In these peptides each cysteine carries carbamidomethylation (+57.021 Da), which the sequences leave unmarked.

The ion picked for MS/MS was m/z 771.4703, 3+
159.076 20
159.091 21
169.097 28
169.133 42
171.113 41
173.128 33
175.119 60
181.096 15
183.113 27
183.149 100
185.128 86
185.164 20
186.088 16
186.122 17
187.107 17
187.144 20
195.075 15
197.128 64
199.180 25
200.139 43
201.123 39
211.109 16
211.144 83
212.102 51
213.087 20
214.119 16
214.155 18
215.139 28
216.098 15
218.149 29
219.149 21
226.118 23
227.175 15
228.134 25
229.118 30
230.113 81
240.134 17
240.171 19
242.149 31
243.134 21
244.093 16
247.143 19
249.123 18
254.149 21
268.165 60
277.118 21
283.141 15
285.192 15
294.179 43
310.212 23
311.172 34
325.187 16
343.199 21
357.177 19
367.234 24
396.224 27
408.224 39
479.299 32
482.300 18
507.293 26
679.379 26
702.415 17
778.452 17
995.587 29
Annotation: 185.128 -> b2 | 268.165 -> b3-H2O | 200.139 -> y2-H2O | 201.123 -> y2-NH3 | 218.149 -> y2 | 995.587 -> y10 | 396.224 -> b4-H2O | 343.199 -> y7-NH3++ | 702.415 -> y7
Best candidate: ALTQIPLVGPLLTPPVNVTAVAK (toss-up, 60%)

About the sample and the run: Protease: trypsin. Fragmentation type: HCD.